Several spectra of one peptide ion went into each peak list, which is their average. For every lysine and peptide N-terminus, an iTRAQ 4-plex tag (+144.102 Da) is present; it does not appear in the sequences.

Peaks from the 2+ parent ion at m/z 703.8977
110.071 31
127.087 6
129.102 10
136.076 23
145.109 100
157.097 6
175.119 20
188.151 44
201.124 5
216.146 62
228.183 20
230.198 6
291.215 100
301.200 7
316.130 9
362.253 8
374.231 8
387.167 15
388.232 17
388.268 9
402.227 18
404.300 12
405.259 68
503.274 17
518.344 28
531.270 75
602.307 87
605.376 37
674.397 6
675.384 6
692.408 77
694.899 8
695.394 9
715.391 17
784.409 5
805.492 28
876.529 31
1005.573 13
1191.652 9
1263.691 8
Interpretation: AWEAISSLNK
Confidence in the match: firm, 99%
Modified residues: only the fixed ones | Chemical formula: C58[13C]6H103N15[15N]2O18 | Theoretical neutral mass: 1405.7809 Da | Bond coverage: 9 of 9
Fragment assignments:
110.071 31 ?
127.087 6 ?
129.102 10 ?
136.076 23 ?
145.109 100 tag ion
157.097 6 ?
175.119 20 ?
188.151 44 a1+
201.124 5 int(IS)
216.146 62 b1+
228.183 20 ?
230.198 6 ?
291.215 100 y1+
301.200 7 ?
316.130 9 int(WE)
362.253 8 ?
374.231 8 a2+
387.167 15 int(WEA)
388.232 17 y2-NH3+
388.268 9 ?
402.227 18 b2+
404.300 12 ?
405.259 68 y2+
503.274 17 ?
518.344 28 y3+
531.270 75 b3+
602.307 87 b4+
605.376 37 y4+
674.397 6 y5-H2O+
675.384 6 y5-NH3+
692.408 77 y5+
694.899 8 p-H2O++
695.394 9 p-H2O++ isotope
715.391 17 b5+
784.409 5 b6-H2O+
805.492 28 y6+
876.529 31 y7+
1005.573 13 y8+
1191.652 9 y9+
1263.691 8 ?

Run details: Origin (species): Plasmodium falciparum. Fragmentation used: HCD.